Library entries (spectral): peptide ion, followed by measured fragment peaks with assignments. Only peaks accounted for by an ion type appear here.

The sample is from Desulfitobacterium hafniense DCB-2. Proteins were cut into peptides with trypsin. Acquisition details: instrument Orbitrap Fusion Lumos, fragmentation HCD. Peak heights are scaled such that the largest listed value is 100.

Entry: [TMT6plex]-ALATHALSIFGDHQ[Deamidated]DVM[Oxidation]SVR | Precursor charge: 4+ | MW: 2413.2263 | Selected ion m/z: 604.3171
"MZ","Relative","Ion"
"110.0718","100","immonium H"
"586.3795","80","b4"
"362.2233","46","b5^2"
"485.3314","40","b3"
"397.7422","29","b6^2"
"568.3690","25","b4-H2O"
"787.3981","22","y7-CH4SO"
"658.3553","22","y6-CH4SO"
"414.2939","20","b2"
"488.7953","19","b8-H2O^2"
"543.3278","19","y5-CH4SO"
"1096.5066","17","y10-CH4SO"
"924.4573","15","y8-CH4SO"
"1243.5747","14","y11-CH4SO"
"722.3522","13","y6"
"175.1198","12","y1"
"173.1293","12","internal LS-CO"
"301.2090","12","b1"
"353.2181","12","b5-H2O^2"
"622.2918","11","y11-CH4SO^2"
"497.8008","11","b8^2"
"558.3845","10","a4"
"444.2589","9","y4-CH4SO"
"851.3966","9","y7"
"120.0814","9","immonium F"
"454.2843","9","b7^2"
"230.1714","7","whole tag"
"201.1244","6","internal LS"
"361.2214","6","y3"
"272.1619","6","internal ALS"
"157.1343","6","internal LA-CO"
"185.1293","6","internal LA"
"209.1043","6","internal HA"
"654.2913","5","y11^2"
"723.4390","5","b5"
"254.1513","5","internal ALS-H2O"
END
ID confidence: 0.98

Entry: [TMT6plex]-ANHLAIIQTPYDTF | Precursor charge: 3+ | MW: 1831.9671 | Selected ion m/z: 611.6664
"MZ","Relative","Ion"
"368.7202","100","b5^2"
"552.3115","53","b3"
"333.2016","44","b4^2"
"425.2625","36","b6^2"
"736.4327","35","b5"
"120.0811","32","immonium F"
"276.6592","31","b3^2"
"166.0866","29","y1"
"376.1515","23","internal PYD"
"415.2521","19","b2"
"233.1291","19","internal PY-CO"
"849.5178","18","b6"
"665.3958","18","b4"
"267.1347","14","y2"
"524.3164","11","a3"
"962.6021","11","b7"
"364.1513","9","y3-H2O"
"110.0715","9","immonium H"
"217.0824","8","internal DT"
"136.0760","7","immonium Y"
"261.1240","7","internal PY"
"189.0875","7","internal DT-CO"
"481.8049","7","b7^2"
"477.1998","6","internal TPYD"
"242.1505","5","internal IQ"
"637.4001","5","a4"
"230.1708","5","whole tag"
"821.5226","5","a6"
"624.2684","5","y5-H2O"
"249.1243","5","y2-H2O"
"546.3362","4","b8^2 M+1"
"545.8337","4","b8^2"
END
ID confidence: 0.99

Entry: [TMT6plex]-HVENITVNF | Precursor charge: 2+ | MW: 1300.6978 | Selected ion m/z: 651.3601
"MZ","Relative","Ion"
"709.3871","100","b4"
"355.1972","67","b4^2"
"367.2315","42","b1"
"595.3439","41","b3"
"466.3008","32","b2"
"905.5089","31","b6-H2O"
"230.1707","24","whole tag"
"120.0811","24","immonium F"
"453.2580","21","b6-H2O^2"
"822.4713","19","b5"
"794.4769","16","a5"
"263.1033","16","y2-NH3"
"166.0866","13","y1"
"923.5188","11","b6"
"681.3915","11","a4"
"280.1300","11","y2"
"411.7402","8","b5^2"
"214.1189","6","internal VN"
"110.0715","6","immonium H"
"438.3068","6","a2"
"567.3483","6","a3"
"346.6830","6","b4-NH3^2"
END
ID confidence: 0.99

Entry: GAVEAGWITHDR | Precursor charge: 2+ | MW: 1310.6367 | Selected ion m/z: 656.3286
"MZ","Relative","Ion"
"955.4776","100","y8"
"884.4406","91","y7"
"1084.5205","70","y9"
"175.1198","68","y1"
"528.2550","65","y4"
"641.3392","55","y5"
"228.1353","35","b3"
"159.0925","34","immonium W"
"827.4187","32","y6"
"244.1093","25","internal GW"
"229.1194","25","internal VE"
"410.1802","25","y3-NH3"
"110.0718","24","immonium H"
"239.1151","22","internal TH"
"511.2280","21","y4-NH3"
"354.1424","21","internal THD"
"427.2068","20","y3"
"1066.5085","16","y9-H2O"
"258.1096","15","internal EAG"
"201.1243","15","internal VE-CO"
"315.1468","14","internal AGW"
"253.0942","14","internal HD"
"290.1472","13","y2"
"867.4149","11","y7-NH3"
END
ID confidence: 0.99

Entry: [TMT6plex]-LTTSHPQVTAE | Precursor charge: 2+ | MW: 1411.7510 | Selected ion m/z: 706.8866
"MZ","Relative","Ion"
"632.3850","100","b4"
"769.4441","83","b5"
"226.1197","78","internal PQ"
"741.4493","62","a5"
"497.7823","57","b7^2"
"385.2262","37","b5^2"
"110.0718","33","immonium H"
"614.3744","30","b4-H2O"
"545.3528","29","b3"
"325.1887","21","internal PQV"
"751.4338","20","b5-H2O"
"604.3902","17","a4"
"230.1714","16","whole tag"
"198.1247","16","internal PQ-CO"
"343.2563","15","b1"
"444.3046","15","b2"
"588.8354","11","b9-H2O^2"
"376.2209","11","b5-H2O^2"
"547.3168","9","b8^2"
"315.2612","7","a1"
"433.7529","6","b6^2"
"527.3420","6","b3-H2O"
"426.2369","6","internal PQVT"
"219.0987","5","y2"
"517.3578","5","a3"
"644.3277","5","y6"
"235.1202","4","internal HP"
"391.1995","4","y7^2"
END
ID confidence: 0.99